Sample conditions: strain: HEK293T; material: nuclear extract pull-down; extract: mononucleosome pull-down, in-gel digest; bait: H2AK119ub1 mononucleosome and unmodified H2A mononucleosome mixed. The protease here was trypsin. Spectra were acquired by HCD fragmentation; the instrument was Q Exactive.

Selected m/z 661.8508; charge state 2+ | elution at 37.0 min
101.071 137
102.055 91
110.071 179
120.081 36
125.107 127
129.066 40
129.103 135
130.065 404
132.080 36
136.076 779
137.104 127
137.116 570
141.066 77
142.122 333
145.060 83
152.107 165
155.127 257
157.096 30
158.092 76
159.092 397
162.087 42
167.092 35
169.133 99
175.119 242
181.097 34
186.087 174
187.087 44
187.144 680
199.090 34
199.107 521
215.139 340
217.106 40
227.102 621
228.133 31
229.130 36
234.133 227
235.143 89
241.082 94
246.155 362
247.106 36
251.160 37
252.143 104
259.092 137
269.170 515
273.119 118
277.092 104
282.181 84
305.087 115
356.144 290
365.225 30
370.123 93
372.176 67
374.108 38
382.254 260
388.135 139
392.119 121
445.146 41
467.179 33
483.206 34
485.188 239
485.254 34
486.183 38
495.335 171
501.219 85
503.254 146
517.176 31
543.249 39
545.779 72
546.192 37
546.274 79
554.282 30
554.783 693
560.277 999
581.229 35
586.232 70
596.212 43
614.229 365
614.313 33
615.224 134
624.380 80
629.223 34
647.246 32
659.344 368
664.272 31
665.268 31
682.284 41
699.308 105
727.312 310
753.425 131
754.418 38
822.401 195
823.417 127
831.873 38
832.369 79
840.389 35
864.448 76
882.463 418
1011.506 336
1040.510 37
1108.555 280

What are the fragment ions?
155.127: y(1) +K[+8.0142], 269.170: y(2) +N, 382.254: y(3) +L, 495.335: y(4) +I, 624.380: y(5) +E, 753.425: y(6) +E, 882.463: y(7) +E, 1011.506: y(8) +E, 1108.555: y(9) +P, 554.783: y(9)²⁺, 215.139: b(2) +LT, 137.116: y(1)-H2O, 251.160: y(2)-H2O, 252.143: y(2)-NH3, 365.225: y(3)-NH3, 864.448: y(7)-H2O, 545.779: y(9)-H2O²⁺, 546.274: y(9)-NH3²⁺, 187.144: a(2), 356.144: int. PEE, 370.123: int. EEE-H2O, 372.176: int. EEI, 388.135: int. EEE, 485.188: int. PEEE, 501.219: int. EEEI, 517.176: int. EEEE, 614.229: int. PEEEE, 727.312: int. PEEEEI, 102.055: imm(E)

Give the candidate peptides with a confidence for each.
LTPEEEEILNK[+8.0142] 99%

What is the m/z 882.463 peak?
The peak at m/z 882.463 belongs to y(7), i.e. the last 7 residues (EEEILNK), charge 1+.

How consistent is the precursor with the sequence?
The theoretical m/z is 661.8501, which gives an error of +1.0 ppm.